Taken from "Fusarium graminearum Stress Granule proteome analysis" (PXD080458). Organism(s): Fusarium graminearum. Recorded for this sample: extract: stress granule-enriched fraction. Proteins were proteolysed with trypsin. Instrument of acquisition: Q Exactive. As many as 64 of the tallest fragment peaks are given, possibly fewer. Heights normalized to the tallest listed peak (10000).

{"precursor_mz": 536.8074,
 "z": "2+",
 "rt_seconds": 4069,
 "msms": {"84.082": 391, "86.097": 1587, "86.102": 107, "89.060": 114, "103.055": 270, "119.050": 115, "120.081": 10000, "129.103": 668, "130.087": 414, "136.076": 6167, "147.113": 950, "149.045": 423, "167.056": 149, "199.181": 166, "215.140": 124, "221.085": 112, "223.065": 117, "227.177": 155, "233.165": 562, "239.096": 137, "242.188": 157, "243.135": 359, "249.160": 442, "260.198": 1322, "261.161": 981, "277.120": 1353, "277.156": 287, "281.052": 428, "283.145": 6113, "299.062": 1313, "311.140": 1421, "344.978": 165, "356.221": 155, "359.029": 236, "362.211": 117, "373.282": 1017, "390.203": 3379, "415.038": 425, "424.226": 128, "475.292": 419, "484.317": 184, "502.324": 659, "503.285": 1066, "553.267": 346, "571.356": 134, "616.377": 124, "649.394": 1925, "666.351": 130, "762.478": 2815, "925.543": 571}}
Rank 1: FYIFELLK
Assignment confidence: 0.99
Modifications: none | Molecular formula: C56H81N9O12 | Explained intensity: 90% | Backbone bonds with an ion: 7 of 7 | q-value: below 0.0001 | Observed mass: 1071.600 Da | Order not fixed by the main ion series: none
Annotation: y1 = 147.113 | y2 = 260.198 | y3 = 373.282 | y4 = 502.324 | y5 = 649.394 | y6 = 762.478 | y7 = 925.543 | b2 = 311.140 | b3 = 424.226 | y1-H2O = 129.103 | y1-NH3 = 130.087 | y2-H2O = 242.188 | y4-H2O = 484.317 | a2 = 283.145 | internal LL-CO = 199.181 | internal EL-CO = 215.140 | internal LL = 227.177 | internal IF-CO = 233.165 | internal EL = 243.135 | internal YI-CO = 249.160 | internal IF = 261.161 | internal FE = 277.120 | internal YI = 277.156 | internal ELL = 356.221 | internal IFE = 390.203 | internal IFEL = 503.285 | internal YIFE = 553.267 | Imm-K-NH3 = 84.082 | Imm-L/I = 86.097 | Imm-F = 120.081 | Imm-Y = 136.076